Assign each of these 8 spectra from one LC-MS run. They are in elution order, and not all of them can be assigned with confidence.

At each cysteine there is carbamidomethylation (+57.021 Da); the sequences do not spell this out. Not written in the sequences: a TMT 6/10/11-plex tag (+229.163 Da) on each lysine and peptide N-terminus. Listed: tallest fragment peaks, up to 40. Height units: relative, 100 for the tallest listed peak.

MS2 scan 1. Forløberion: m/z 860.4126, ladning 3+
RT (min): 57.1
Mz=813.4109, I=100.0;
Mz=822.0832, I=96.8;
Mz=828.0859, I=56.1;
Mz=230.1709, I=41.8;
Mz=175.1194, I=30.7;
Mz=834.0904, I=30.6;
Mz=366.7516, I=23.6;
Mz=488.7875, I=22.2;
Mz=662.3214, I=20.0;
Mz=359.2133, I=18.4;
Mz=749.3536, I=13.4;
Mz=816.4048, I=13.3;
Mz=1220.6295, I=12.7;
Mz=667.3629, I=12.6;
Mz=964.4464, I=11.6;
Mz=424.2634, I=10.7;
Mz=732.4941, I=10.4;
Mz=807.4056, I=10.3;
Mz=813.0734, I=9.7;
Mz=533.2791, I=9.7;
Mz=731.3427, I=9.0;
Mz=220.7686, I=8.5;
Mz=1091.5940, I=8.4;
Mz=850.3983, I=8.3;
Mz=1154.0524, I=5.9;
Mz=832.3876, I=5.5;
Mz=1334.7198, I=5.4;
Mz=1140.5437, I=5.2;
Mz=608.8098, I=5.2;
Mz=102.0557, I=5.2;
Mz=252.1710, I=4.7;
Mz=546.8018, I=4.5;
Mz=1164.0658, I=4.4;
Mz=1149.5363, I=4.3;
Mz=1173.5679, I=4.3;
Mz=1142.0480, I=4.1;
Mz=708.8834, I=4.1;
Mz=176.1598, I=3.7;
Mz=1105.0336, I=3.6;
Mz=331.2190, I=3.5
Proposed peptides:
1. ESSESTNTT(ph)IEDEDTKVR [85%]
2. ESSESTNT(ph)TIEDEDTKVR [15%]
The site of the modification is ambiguous.
Monoisotopic mass: 2578.2053 Da
Species: Mus musculus
Observed mass: 2578.216 Da
Order not shown by the fragments: T8-T9, T15-V17
Ions assigned, taking the likeliest candidate:
mz,ion
102.0557,immonium E
175.1194,y(1)
230.1709,tag ion
331.2190,a(1)
359.2133,b(1)
366.7516,y(4)(2+)
424.2634,y(5)(2+)
488.7875,y(6)(2+)
533.2791,b(3)
662.3214,b(4)
667.3629,y(9)(2+)
708.8834,y(10)-H3PO4(2+)
731.3427,b(5)-H2O
732.4941,y(4)
749.3536,b(5)
832.3876,b(6)-H2O
850.3983,b(6)
964.4464,b(7)
1091.5940,y(7)
1220.6295,y(8)

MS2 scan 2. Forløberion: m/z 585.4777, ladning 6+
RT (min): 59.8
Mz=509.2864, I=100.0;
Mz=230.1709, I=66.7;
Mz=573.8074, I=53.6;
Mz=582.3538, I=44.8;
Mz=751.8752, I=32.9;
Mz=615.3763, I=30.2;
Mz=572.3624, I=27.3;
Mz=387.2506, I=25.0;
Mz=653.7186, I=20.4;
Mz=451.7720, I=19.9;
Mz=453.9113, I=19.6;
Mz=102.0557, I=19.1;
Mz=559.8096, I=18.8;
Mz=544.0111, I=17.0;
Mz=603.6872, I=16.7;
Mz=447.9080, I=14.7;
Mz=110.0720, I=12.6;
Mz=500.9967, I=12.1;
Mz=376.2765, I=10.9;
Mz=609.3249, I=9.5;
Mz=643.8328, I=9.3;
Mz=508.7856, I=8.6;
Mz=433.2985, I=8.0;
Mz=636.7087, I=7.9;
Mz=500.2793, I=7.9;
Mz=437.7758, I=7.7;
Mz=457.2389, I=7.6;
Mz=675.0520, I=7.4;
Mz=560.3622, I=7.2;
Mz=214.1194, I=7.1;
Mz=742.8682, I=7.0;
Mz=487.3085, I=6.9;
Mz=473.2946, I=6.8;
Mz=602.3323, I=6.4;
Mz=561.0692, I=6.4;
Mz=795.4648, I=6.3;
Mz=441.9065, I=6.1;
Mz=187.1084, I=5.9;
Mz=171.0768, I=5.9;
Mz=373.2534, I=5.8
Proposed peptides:
1. EGKEDEAS(ph)TDVDEKPKETM(ox)K [75%]
2. EGKEDEAST(ph)DVDEKPKETM(ox)K [20%]
The site of the modification is ambiguous.
Species: Mus musculus
Observed mass: 3506.823 Da
Ions assigned, taking the likeliest candidate:
mz,ion
102.0557,immonium E
230.1709,tag ion
376.2765,y(1)
387.2506,b(3)(2+)
451.7720,b(4)(2+)
487.3085,int(KE)
500.2793,b(5)-H2O(2+)
509.2864,b(5)(2+)
560.3622,y(3)-CH4SO
573.8074,b(6)(2+)
602.3323,int(KED)
603.6872,y(9)(3+)
609.3249,b(7)(2+)
636.7087,y(10)(3+)
643.8328,b(8)-H3PO4(2+)
675.0520,y(11)(3+)
751.8752,b(10)-H3PO4(2+)

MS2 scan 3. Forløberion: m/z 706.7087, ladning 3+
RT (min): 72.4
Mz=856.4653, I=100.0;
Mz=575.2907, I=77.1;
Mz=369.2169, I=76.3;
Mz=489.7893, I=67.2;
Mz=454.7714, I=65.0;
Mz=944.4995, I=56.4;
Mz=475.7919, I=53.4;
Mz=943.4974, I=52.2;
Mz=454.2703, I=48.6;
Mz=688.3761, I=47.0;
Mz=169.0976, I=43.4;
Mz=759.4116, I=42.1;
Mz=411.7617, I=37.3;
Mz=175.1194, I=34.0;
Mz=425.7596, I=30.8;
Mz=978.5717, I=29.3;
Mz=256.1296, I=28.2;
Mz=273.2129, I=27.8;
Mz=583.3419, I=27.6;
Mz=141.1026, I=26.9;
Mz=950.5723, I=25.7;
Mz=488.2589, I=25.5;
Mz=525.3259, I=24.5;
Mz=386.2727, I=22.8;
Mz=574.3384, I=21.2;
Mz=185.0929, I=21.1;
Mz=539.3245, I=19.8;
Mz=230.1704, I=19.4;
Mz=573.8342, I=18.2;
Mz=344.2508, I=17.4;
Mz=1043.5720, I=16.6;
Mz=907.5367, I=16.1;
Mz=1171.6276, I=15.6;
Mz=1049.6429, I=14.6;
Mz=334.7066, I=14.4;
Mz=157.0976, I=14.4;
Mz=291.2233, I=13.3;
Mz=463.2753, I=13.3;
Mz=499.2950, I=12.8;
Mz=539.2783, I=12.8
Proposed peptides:
1. RPAGGS(ph)LGAVSPALSGGQAR [99%]
Monoisotopic mass: 2117.0946 Da
Species: Mus musculus
Observed mass: 2117.104 Da
Order not shown by the fragments: P2-G5, S6-V10, G16-A19
Ions assigned:
mz,ion
141.1026,int(PA-CO)
157.0976,int(SP-CO)
169.0976,int(PA)
175.1194,y(1)
185.0929,int(SP)
230.1704,tag ion
256.1296,int(SPA)
334.7066,b(5)(2+)
369.2169,b(6)-H3PO4(2+)
386.2727,b(1)
425.7596,b(7)-H3PO4(2+)
454.2703,b(8)-H3PO4(2+)
488.2589,y(5)
489.7893,b(9)-H3PO4(2+)
539.3245,b(10)-H3PO4(2+)
575.2907,y(6)
688.3761,y(7)
759.4116,y(8)
856.4653,y(9)
907.5367,b(8)-H3PO4
943.4974,y(10)
944.4995,y(10) 13C
978.5717,b(9)-H3PO4

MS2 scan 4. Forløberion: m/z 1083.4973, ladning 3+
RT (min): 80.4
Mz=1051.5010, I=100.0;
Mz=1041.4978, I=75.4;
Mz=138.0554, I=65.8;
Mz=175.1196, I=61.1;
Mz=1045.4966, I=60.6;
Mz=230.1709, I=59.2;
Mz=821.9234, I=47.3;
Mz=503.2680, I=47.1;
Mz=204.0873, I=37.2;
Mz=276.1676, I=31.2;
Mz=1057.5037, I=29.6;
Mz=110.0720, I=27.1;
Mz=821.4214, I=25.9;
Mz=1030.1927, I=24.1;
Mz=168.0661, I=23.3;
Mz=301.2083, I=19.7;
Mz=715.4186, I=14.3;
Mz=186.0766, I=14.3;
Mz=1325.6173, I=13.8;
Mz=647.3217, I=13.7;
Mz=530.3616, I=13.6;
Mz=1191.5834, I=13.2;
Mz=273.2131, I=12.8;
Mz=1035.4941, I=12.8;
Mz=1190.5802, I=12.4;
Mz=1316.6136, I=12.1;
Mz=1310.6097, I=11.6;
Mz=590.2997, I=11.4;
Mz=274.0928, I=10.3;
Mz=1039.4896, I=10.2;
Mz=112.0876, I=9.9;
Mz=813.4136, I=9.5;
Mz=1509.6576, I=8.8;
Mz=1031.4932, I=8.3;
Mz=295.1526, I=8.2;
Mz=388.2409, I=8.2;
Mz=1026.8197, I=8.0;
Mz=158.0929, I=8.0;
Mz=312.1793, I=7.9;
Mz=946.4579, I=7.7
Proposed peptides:
1. ASDSGPSSSSSSSSS(ph)PPRTPFPYITCHR [25%]
2. ASDSGPS(ph)SSSSSSSSPPRTPFPYITCHR [15%]
3. ASDSGPSS(ph)SSSSSSSPPRTPFPYITCHR [10%]
4. ASDSGPSSS(ph)SSSSSSPPRTPFPYITCHR [10%]
The site of the modification is ambiguous.
Observed mass: 3247.470 Da
Ions assigned, taking the likeliest candidate:
mz,ion
110.0720,immonium H
112.0876,immonium R-NH3
158.0929,y(1)-NH3
175.1196,y(1)
230.1709,tag ion
273.2131,a(1)
295.1526,y(2)-NH3
301.2083,b(1)
312.1793,y(2)
388.2409,b(2)
503.2680,b(3)
590.2997,b(4)
647.3217,b(5)
821.4214,y(13)(2+)
821.9234,y(13)(2+) 13C
946.4579,y(7)
1190.5802,y(9)
1191.5834,y(9) 13C
1509.6576,b(15)-H3PO4

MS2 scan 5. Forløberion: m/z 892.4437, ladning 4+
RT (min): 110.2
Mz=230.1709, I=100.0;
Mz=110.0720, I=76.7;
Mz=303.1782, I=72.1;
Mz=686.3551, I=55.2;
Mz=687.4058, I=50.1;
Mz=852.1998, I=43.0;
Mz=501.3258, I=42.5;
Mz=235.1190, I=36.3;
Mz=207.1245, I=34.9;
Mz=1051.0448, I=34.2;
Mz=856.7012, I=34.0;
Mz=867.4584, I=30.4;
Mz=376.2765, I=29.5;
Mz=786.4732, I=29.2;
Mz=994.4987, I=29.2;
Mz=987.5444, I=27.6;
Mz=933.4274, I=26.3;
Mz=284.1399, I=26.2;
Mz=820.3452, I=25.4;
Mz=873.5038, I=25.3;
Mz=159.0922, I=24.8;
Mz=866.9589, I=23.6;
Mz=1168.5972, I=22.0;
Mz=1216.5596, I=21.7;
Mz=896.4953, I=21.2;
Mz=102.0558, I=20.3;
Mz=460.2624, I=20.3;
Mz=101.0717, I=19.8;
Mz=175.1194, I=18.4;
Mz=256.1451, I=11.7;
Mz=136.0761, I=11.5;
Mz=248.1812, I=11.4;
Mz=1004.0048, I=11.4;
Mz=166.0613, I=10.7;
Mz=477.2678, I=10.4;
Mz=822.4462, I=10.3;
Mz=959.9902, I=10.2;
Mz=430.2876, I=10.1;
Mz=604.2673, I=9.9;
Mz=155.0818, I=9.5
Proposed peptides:
1. TVAWVSNM(ox)PHLS(ph)ADIESAHIEREEYK [90%]
Monoisotopic mass: 3565.7318 Da
Species: Mus musculus
Observed mass: 3565.746 Da
Order not shown by the fragments: T1-V2, M8-S12, A13-D14, I15-E21, R22-Y25
Ions assigned:
mz,ion
102.0558,immonium E
110.0720,immonium H
136.0761,immonium Y
159.0922,immonium W
230.1709,tag ion
376.2765,y(1)
430.2876,b(2)
477.2678,y(5)(2+)
501.3258,b(3)
687.4058,b(4)
786.4732,b(5)
866.9589,y(12)(2+)
867.4584,y(12)(2+) 13C
873.5038,b(6)
959.9902,y(14)(2+)
987.5444,b(7)
994.4987,y(15)-H3PO4(2+)
1051.0448,y(16)-H3PO4(2+)

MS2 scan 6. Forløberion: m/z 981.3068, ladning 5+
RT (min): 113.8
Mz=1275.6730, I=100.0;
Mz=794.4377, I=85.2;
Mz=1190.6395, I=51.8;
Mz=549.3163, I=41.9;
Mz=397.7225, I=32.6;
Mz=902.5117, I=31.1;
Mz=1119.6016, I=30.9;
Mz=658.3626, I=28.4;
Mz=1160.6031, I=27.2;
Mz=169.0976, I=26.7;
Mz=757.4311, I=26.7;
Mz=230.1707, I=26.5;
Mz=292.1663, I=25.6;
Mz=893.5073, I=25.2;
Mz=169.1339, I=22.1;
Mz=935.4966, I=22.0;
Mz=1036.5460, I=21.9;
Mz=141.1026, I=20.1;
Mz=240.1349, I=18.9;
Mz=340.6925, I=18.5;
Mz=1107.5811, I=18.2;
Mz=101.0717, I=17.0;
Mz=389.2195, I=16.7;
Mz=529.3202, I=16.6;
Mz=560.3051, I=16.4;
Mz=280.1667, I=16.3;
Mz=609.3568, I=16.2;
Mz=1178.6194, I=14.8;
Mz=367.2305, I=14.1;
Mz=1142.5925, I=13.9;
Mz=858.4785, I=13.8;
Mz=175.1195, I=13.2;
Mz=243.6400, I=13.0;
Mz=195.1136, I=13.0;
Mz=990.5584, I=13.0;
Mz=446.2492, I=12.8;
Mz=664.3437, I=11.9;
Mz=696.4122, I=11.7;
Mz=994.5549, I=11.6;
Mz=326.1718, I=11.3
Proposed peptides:
1. ALDEVTSSQPPPPPPPPPPTQEAQETT(ph)PSLDEELSKEAK [40%]
2. ALDEVTSSQPPPPPPPPPPTQEAQETTPS(ph)LDEELSKEAK [10%]
3. ALDEVTSSQPPPPPPPPPPTQEAQET(ph)TPSLDEELSKEAK [10%]
The site of the modification is ambiguous.
Observed mass: 4901.498 Da
Ions assigned, taking the likeliest candidate:
mz,ion
101.0717,immonium Q
230.1707,tag ion
280.1667,y(3)-NH3(2+)
292.1663,int(PPP)
389.2195,int(PPPP)
529.3202,b(3)
658.3626,b(4)
696.4122,y(8)(2+)
757.4311,b(5)
858.4785,b(6)
893.5073,y(12)-H2O(2+)
902.5117,y(12)(2+)
994.5549,y(14)-H3PO4(2+)
1142.5925,b(9)-H2O
1160.6031,b(9)

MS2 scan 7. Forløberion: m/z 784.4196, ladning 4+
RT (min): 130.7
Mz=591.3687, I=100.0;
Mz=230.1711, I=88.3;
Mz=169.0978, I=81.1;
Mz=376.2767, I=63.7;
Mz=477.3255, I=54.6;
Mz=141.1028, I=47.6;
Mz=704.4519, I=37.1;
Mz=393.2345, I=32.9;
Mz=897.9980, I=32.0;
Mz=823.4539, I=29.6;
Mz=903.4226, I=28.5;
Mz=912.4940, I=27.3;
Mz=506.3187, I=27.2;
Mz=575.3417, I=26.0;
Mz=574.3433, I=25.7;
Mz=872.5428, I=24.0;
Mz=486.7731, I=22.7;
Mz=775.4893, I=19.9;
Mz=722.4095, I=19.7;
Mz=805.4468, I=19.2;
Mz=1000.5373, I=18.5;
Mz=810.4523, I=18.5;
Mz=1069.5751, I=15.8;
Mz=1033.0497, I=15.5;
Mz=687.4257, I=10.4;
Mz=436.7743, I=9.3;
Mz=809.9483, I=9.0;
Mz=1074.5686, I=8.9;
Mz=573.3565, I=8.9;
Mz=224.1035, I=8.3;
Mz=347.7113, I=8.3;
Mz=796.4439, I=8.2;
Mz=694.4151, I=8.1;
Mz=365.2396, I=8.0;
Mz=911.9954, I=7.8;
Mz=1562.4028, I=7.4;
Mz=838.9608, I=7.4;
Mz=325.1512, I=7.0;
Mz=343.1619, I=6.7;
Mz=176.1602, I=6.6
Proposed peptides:
1. YLS(ph)FTPPEKDGFPSGTPALNTK [98%]
Monoisotopic mass: 3133.6346 Da
Species: Mus musculus
Observed mass: 3133.649 Da
Order not shown by the fragments: S3-T16
Ions assigned:
mz,ion
141.1028,int(PA-CO)
169.0978,int(PA)
230.1711,tag ion
343.1619,int(PSGT)
365.2396,a(1)
376.2767,y(1)
393.2345,b(1)
436.7743,y(6)(2+)
477.3255,y(2)
506.3187,b(2)
573.3565,y(3)-H2O
574.3433,y(3)-NH3
575.3417,b(3)-H3PO4
591.3687,y(3)
687.4257,y(4)-NH3
704.4519,y(4)
722.4095,b(4)-H3PO4
775.4893,y(5)
796.4439,int(PPEKD)
809.9483,b(10)-H3PO4(2+)
823.4539,b(5)-H3PO4
872.5428,y(6)
903.4226,b(5)-H2O
911.9954,b(12)-H3PO4(2+)

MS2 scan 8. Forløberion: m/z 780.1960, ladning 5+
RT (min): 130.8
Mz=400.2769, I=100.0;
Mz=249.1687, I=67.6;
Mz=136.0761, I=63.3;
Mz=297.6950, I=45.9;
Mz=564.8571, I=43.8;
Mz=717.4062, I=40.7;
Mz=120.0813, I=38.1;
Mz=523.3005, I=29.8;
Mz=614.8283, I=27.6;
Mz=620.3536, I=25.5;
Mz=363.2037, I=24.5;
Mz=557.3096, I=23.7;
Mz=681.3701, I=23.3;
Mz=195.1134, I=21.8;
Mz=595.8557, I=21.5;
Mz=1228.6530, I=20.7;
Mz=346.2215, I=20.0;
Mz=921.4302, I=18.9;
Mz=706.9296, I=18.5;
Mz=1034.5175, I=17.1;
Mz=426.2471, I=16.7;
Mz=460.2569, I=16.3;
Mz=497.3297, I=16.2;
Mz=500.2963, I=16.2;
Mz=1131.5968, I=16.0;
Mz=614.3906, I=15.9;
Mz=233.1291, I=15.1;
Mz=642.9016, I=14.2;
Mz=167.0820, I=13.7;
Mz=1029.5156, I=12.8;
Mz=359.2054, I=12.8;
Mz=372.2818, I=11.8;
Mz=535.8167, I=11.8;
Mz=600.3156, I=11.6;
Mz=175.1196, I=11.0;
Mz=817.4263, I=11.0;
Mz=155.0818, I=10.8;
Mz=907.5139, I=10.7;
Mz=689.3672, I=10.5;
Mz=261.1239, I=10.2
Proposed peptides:
1. GIPPPPQTAPPPPPAPYYFDSGPPPTFS(ph)PPPPPGR [65%]
2. GIPPPPQTAPPPPPAPYYFDSGPPPT(ph)FSPPPPPGR [20%]
The site of the modification is ambiguous.
Species: Mus musculus
Observed mass: 3895.944 Da
Ions assigned, taking the likeliest candidate:
mz,ion
120.0813,immonium F
136.0761,immonium Y
155.0818,int(GP)
175.1196,y(1)
195.1134,int(PP)
233.1291,int(PY-CO)
261.1239,int(PY)
359.2054,y(7)(2+)
363.2037,int(APPP)
372.2818,a(2)
400.2769,b(2)
426.2471,y(4)
460.2569,int(PPPPA)
497.3297,b(3)
523.3005,y(5)
557.3096,int(PPPPPA)
614.8283,y(12)-H3PO4(2+)
620.3536,y(6)
717.4062,y(7)
1131.5968,y(11)-H3PO4
1228.6530,y(12)-H3PO4

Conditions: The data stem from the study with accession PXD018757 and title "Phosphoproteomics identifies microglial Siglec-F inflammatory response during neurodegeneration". Organism: Mus musculus. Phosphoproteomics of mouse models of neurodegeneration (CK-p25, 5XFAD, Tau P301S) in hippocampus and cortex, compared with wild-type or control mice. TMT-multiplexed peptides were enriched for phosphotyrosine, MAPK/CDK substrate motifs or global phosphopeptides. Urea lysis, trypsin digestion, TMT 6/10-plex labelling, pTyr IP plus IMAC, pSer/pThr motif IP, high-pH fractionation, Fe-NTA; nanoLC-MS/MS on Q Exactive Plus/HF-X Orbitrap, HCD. Experimental condition: method: TMT labelled, phosphopeptide enrichment, LC-MS/MS. Digestion of the proteins employed trypsin. The experiment used HCD for fragmentation.